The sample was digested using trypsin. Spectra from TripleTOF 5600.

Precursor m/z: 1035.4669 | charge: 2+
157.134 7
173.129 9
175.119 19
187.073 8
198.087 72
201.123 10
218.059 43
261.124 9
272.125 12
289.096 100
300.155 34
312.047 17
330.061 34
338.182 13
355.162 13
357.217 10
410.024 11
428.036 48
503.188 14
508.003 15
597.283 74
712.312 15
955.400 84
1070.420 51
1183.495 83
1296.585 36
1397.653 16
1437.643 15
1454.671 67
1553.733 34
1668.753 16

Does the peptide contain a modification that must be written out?
Yes, specifically carbamidomethylation on C2 and carbamidomethylation on C15.

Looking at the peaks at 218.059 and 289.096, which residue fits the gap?
They sit 71.037 apart, and that matches alanine (A) (residue mass 71.037).

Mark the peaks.
y1 at 175.12 | y2 at 338.18 | y4 at 597.28 | y5 at 712.31 | y7 at 955.40 | y8 at 1070.42 | y9 at 1183.50 | y10 at 1296.59 | y11 at 1397.65 | y12 at 1454.67 | y13 at 1553.73 | y14 at 1668.75 | b2 at 218.06 | b3 at 289.10 | y12-NH3 at 1437.64 | int(DVG) at 272.13 | int(AID) at 300.16

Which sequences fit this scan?
GC[+57.0215]AIDVGTIIDNEDC[+57.0215]VYR
Match confidence: firm

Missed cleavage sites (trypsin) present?
No site was missed.

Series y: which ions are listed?
y1, y2, y4, y5, y7, y8, y9, y10, y11, y12, y13 and y14.

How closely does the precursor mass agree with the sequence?
The m/z should be 1035.4670 in theory, so the error is -0.1 ppm.

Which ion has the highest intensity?
m/z 289.096 is assigned as b3, that is, the first 3 residues (GCA), charge 1+.